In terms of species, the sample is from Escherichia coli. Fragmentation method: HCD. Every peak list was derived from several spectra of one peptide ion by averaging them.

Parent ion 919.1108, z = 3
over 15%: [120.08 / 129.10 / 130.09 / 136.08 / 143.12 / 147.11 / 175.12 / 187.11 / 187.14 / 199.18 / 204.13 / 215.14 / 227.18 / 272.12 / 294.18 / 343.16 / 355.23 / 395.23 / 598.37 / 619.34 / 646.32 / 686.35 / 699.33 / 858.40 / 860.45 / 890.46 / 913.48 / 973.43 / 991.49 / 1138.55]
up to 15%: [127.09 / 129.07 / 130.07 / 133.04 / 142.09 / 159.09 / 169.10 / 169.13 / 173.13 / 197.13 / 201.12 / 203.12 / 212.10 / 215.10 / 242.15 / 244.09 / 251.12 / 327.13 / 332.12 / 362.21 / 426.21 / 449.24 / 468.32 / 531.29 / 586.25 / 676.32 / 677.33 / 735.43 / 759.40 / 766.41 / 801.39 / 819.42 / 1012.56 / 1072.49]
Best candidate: GIASM[Oxidation]HCSANVGEKGDVAVFFGLSGTGK
Match probability: 90%
Other candidates: n/a
Mods: oxidation on M5
Elemental formula: C118H187N33O39S2
Calculated mass: 2754.3105 Da
Protein: Phosphoenolpyruvate carboxykinase (ATP) (pckA, P22259)
Position in protein: 227-254
Matched peaks: {"imm. F": 120.08, "y1-H2O": 129.10, "y1-NH3": 130.09, "a2": 143.12, "y1": 147.11, "y2-NH3": 187.11, "y2": 204.13, "b3": 242.15, "int. GDV": 272.12, "int. GDVA": 343.16, "y4": 362.21, "y5": 449.24, "y7": 619.34, "y8": 766.41, "y9": 913.48, "y10": 1012.56}